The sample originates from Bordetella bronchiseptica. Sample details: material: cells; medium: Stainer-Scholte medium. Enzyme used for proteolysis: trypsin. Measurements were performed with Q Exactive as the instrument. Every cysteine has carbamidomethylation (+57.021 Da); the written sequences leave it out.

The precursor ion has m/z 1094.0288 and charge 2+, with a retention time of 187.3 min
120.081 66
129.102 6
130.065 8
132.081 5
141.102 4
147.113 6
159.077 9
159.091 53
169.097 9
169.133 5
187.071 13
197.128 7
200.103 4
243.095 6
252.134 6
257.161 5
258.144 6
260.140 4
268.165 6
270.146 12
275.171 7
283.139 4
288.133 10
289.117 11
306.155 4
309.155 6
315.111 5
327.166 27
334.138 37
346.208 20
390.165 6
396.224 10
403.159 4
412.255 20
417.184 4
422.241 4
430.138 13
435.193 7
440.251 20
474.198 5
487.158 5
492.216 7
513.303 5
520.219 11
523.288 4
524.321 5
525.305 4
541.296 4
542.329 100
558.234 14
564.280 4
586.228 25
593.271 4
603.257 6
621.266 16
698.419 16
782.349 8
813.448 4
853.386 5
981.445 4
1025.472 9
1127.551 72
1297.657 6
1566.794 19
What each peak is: 120.081 (F immonium), 129.102 (y1-H2O), 141.102 (int PA-CO), 147.113 (y1), 159.077 (a2), 159.091 (W immonium), 169.097 (int PA), 169.133 (int VP-CO), 187.071 (b2), 197.128 (int VP), 200.103 (int AQ), 252.134 (int TPA-H2O), 257.161 (y2-H2O), 258.144 (y2-NH3), 260.140 (int WT-CO), 268.165 (int GIP), 270.146 (int TPA), 275.171 (y2), 288.133 (int WT), 315.111 (int PGC), 327.166 (int PATG), 334.138 (b3), 346.208 (y3), 396.224 (int PVAQ), 430.138 (int PGCD), 440.251 (int PATGI), 487.158 (int PGCDG), 520.219 (b4), 525.305 (y5-NH3), 542.329 (y5), 564.280 (y11++), 586.228 (int PGCDGV), 593.271 (a5), 603.257 (b5-H2O), 621.266 (b5), 698.419 (y7), 813.448 (y8), 1127.551 (y11), 1297.657 (y13), 1566.794 (y16)
First choice: DAFWTPATGIPGCDGVPVAQK
Probability correct: 0.99
Precursor error: -1.6 ppm | Explained intensity: 81% | Neutral mass: 2186.043 Da | Order not fixed by the main ion series: D1-A2, P6-T8, G9-I10, P11-C13, G15-V16, P17-V18